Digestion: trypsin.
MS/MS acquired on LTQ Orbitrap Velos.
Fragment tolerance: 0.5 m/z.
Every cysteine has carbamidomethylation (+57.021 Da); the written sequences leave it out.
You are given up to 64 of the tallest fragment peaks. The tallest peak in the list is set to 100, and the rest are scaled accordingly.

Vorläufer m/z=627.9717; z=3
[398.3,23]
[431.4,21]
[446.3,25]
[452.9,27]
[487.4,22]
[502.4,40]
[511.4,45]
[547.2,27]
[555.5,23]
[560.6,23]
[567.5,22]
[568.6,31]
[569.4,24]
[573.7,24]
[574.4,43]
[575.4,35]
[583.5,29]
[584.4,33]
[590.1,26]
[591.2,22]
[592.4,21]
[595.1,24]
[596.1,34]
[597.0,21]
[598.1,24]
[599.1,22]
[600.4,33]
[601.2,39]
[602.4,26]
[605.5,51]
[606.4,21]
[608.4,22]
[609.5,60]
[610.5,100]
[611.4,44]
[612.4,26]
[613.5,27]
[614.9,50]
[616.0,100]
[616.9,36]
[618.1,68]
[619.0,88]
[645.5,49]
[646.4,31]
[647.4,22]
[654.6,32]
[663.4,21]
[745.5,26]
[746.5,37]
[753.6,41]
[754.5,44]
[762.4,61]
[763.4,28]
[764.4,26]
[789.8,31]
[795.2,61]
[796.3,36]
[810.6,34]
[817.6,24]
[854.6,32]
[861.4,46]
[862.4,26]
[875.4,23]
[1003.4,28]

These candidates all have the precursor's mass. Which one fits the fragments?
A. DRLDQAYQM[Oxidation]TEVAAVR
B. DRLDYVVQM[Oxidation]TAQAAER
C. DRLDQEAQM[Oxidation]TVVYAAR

Chosen: B (DRLDYVVQM[Oxidation]TAQAAER). b and y ions matched: 7 for A, 17 for B and 2 for C.

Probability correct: 0.99
Peak annotations:
y4: 446.3
y5: 574.4
y6: 645.5
y7: 746.5
y9^2: 511.4
y11^2: 610.5
b5: 663.4
b6: 762.4
b7^2: 431.4
b13^2: 754.5
b15^2: 854.6
b6-17 or b13-18^2: 745.5
b6 iso1: 763.4